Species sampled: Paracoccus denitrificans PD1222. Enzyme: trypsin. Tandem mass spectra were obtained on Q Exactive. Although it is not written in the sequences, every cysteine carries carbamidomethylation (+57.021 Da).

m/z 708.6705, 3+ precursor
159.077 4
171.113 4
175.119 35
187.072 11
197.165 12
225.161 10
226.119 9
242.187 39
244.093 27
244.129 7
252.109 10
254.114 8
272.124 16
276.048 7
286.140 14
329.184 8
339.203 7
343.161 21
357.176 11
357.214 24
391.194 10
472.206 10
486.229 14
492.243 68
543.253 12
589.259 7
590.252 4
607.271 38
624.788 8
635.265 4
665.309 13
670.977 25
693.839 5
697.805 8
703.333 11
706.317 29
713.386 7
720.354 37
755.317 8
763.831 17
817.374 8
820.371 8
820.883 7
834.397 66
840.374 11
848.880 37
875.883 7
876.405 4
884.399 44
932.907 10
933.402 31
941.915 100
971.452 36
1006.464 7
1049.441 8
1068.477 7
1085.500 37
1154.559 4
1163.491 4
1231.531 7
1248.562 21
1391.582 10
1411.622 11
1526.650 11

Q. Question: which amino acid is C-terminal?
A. Arginine, R.

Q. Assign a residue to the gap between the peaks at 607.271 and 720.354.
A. The gap comes to 113.083. The residue that fits is leucine or isoleucine (L/I), residue mass 113.084.

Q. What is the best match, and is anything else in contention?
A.
* LKDAGLDYYNHNIDTSER, probability 0.99

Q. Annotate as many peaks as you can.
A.
941.92 y16²⁺
492.24 y4
834.40 y7
884.40 y15²⁺
242.19 b2
607.27 y5
848.88 y14²⁺
1085.50 y9
720.35 y6
971.45 y8
175.12 y1
933.40 y16-NH3²⁺
706.32 y11²⁺
244.09 internal-DAG
670.98 y17³⁺
357.21 b3
1248.56 y10
343.16 internal-NID
763.83 y12²⁺
286.14 internal-GLD
486.23 y8²⁺
543.25 y9²⁺
840.37 y14-NH3²⁺
1526.65 y12
187.07 internal-DA
1411.62 y11
703.33 y6-NH3
357.18 internal-DAGL
932.91 y16-H2O²⁺
391.19 y3
252.11 internal-NH
225.16 b2-NH3
755.32 y12-NH3²⁺
820.37 y13²⁺
624.79 y10²⁺
817.37 y7-NH3
697.81 y11-NH3²⁺
589.26 y5-H2O
244.13 internal-KD
339.20 b3-H2O
1068.48 y9-NH3
713.39 b7
1231.53 y10-NH3
875.88 y15-NH3²⁺
171.11 internal-GL
159.08 internal-DA-CO